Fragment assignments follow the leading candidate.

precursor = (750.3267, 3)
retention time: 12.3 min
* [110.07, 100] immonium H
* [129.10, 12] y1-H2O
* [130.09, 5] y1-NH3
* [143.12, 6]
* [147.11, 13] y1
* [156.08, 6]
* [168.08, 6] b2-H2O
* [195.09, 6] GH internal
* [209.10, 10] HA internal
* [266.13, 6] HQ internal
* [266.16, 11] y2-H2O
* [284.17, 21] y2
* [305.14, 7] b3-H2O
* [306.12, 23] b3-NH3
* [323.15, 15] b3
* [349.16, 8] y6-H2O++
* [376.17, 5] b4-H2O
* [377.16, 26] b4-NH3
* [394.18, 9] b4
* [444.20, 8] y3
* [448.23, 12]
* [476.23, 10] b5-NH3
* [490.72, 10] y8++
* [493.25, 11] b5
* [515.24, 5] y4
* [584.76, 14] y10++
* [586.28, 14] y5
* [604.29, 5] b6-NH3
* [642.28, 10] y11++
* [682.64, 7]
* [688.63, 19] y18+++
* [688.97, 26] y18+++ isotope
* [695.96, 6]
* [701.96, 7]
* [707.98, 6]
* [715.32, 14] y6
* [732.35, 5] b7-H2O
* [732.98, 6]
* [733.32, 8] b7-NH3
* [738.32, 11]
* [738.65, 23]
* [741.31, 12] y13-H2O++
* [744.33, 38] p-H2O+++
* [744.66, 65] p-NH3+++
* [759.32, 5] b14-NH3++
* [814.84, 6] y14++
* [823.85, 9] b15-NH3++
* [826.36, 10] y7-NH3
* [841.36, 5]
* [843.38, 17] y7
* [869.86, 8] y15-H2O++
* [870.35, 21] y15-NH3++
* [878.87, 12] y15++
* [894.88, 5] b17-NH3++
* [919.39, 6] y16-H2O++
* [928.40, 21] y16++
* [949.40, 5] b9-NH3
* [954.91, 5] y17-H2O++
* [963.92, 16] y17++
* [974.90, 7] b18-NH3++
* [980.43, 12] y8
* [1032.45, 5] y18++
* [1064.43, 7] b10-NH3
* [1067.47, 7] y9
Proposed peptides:
1. QGHAVQETDDTSHQEAAC[Carbamidomethyl]HK	0.99
Mods: carbamidomethylation on C18; Formula: C89H137N31O36S; Bond coverage: 16 of 19; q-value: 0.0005; Taxon: Bos taurus; Precursor neutral mass: 2247.958 Da; Termini: one end was not made by the enzyme; Order not shown by the fragments: Q1-G2, E7-D9

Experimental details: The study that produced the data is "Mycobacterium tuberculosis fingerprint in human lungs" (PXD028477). Species in the dataset: Homo sapiens and Mycobacterium tuberculosis H37Rv. Sample conditions: material: exhaled breath condensate; extract: total protein, trypsin digest. Digest: trypsin. MS instrument: Q Exactive HF-X.